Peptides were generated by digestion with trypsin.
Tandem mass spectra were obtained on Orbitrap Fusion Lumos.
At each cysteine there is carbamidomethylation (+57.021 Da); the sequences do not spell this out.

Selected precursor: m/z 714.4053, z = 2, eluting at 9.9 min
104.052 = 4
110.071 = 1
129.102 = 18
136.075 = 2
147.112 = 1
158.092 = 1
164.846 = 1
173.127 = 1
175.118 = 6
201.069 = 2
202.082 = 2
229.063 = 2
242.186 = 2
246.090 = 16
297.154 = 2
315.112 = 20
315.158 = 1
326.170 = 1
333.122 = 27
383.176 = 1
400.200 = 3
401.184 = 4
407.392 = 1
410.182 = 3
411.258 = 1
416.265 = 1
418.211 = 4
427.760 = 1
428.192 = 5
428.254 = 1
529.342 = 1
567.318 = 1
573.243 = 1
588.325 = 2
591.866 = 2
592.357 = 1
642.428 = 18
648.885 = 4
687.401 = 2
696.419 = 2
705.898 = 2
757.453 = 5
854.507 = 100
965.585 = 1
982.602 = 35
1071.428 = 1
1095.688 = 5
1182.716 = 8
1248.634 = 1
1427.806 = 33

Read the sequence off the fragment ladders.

Precursor record: m/z 714.4053 | charge 2+ | neutral mass 1426.796 Da.

y ions: C-terminus first, starting mass water plus a proton (19.018):
y1 175.118: +156.100 = R
y3 416.265: +241.147 = a gap, perhaps L/I + Q
y4 529.342: +113.077 = L/I
y5 642.428: +113.086 = L/I
y6 757.453: +115.025 = D
y7 854.507: +97.054 = P
y8 982.602: +128.095 = K
y9 1095.688: +113.086 = L/I
y10 1182.716: +87.028 = S
Interval from the last y ion to the full peptide (MH+): 245.09 = a gap, perhaps M + N

b ladder (N-terminus first), start = proton (1.007):
b2 246.090: +245.083 = a gap, perhaps M + N
b3 333.122: +87.032 = S

Putting the steps together: [gap 245.083]SLKPDLL[gap 241.147]R. This is not a full sequence. L stands for leucine or isoleucine, which have the same mass.

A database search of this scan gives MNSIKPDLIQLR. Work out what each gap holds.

- MN: calculated 245.083, observed 245.083
- QL: calculated 241.143, observed 241.147
Peptide mass: 1426.797 Da (calculated).

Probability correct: 99%
Peak identities:
854.507 y7
982.602 y8
1427.806 precursor
333.122 b3
315.112 b3-H2O
642.428 y5
246.090 b2
1182.716 y10
175.118 y1
428.192 b4-H2O
1095.688 y9
757.453 y6
104.052 Imm-M
648.885 y11(2+)
202.082 internal NS
242.186 internal IK
229.063 b2-NH3
591.866 y10(2+)
705.898 precursor-NH3(2+)
427.760 y7(2+)
529.342 y4
416.265 y3
326.170 internal PDL
965.585 y8-NH3
158.092 y1-NH3